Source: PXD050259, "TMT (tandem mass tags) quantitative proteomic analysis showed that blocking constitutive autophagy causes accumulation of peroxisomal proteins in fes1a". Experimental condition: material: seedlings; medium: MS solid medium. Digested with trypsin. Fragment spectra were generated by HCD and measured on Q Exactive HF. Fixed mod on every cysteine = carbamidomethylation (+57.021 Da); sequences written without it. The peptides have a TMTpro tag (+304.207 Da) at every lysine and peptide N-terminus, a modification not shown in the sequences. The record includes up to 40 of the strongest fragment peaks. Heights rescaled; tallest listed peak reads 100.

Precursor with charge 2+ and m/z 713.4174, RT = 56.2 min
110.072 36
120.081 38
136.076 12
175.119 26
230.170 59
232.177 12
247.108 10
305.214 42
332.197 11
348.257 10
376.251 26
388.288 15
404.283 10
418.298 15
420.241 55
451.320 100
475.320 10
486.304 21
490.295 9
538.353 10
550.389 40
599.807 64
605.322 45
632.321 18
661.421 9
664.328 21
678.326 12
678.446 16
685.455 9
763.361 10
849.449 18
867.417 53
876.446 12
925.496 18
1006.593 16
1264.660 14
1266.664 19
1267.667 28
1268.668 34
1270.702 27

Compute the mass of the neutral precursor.
Subtract 1.00728 from the m/z and multiply the result by 2: 1424.820 Da.

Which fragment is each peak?
451.32: y1
550.39: y2
1006.59: y6
420.24: b1
632.32: b3
763.36: b4
876.45: b5
305.21: cleaved tag

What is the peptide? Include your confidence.
1) DPDMLVK (0.99)

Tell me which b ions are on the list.
b1, b3, b4 and b5.

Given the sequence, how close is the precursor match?
The expected m/z is 713.4170, making the error +0.6 ppm.